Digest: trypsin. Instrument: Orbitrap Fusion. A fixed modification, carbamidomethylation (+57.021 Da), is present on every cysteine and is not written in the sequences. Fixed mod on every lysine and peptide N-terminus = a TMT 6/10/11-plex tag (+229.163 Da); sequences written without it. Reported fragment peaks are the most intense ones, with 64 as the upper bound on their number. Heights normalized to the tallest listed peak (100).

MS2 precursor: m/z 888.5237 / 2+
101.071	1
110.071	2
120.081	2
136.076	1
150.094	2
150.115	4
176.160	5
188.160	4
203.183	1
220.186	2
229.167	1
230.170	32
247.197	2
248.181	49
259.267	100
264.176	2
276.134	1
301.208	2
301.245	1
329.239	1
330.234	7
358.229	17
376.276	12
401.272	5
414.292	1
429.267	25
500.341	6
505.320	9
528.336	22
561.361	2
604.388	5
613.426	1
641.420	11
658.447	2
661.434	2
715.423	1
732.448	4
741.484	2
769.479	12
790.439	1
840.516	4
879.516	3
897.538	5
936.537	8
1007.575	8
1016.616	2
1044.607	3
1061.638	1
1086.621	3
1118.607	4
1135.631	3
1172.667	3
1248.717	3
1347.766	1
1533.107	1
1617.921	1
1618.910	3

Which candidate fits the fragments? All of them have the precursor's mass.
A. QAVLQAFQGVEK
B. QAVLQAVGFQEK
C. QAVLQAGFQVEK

Select C (QAVLQAGFQVEK).

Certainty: very strong, 99%
Interpreted peaks:
101.071,immonium Q
120.081,immonium F
230.170,whole tag
276.134,FQ internal
330.234,a1
358.229,b1
376.276,y1
401.272,a2
429.267,b2
500.341,a3
505.320,y2
528.336,b3
604.388,y3
613.426,a4
641.420,b4
715.423,y4-NH3
732.448,y4
741.484,a5
769.479,b5
840.516,b6
879.516,y5
897.538,b7
936.537,y6
1007.575,y7
1016.616,a8
1044.607,b8
1118.607,y8-NH3
1135.631,y8
1172.667,b9
1248.717,y9